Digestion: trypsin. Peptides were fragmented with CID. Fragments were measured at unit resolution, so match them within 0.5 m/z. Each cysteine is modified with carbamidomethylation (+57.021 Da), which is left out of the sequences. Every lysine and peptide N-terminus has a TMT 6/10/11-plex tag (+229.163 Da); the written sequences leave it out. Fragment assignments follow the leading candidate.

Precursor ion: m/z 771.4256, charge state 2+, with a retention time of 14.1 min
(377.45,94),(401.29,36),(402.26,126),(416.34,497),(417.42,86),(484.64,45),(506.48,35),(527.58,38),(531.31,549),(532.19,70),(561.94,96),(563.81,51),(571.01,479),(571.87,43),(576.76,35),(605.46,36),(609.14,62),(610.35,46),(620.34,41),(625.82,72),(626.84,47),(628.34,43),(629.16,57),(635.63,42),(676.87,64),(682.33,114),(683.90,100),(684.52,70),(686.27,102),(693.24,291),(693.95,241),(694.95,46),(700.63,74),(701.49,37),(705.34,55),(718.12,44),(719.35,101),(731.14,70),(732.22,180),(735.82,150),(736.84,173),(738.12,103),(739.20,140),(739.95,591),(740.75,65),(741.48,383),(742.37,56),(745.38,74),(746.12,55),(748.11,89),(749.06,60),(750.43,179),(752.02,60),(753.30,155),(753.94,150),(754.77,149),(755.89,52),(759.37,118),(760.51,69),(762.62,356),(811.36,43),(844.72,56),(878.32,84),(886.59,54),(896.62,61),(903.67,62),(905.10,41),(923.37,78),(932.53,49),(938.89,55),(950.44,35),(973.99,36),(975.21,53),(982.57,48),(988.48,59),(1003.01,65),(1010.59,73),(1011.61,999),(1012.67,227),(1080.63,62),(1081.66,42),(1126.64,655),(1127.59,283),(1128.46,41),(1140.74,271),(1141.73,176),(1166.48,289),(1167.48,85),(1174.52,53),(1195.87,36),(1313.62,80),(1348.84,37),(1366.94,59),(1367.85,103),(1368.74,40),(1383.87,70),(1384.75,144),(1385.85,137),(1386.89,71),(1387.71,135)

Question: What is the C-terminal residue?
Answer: That is arginine (R).

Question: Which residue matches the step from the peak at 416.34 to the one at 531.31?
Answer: The difference is 114.97, which corresponds to aspartate (D), residue mass 115.03.

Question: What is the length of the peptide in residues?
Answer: The peptide is 9 residues long.

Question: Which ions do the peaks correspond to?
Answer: y3 416.34, y4 531.31, y7 1140.74, y7^2 571.01, b2 402.26, b4 896.62, b5 1011.61, b6 1126.64, b8 1367.85, b3-H2O 741.48, precursor-H2O^2 762.62, y3 13C 417.42, y4 13C 532.19, b3-H2O 13C 742.37, b5 13C 1012.67, b6 13C 1127.59, y7 13C 1141.73, b8 13C 1368.74

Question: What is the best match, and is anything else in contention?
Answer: GDKHDDLQR
Estimated confidence: near certain, 98%

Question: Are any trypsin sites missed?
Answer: 1 missed, following K3.

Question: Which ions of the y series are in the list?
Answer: y3, y4 and y7.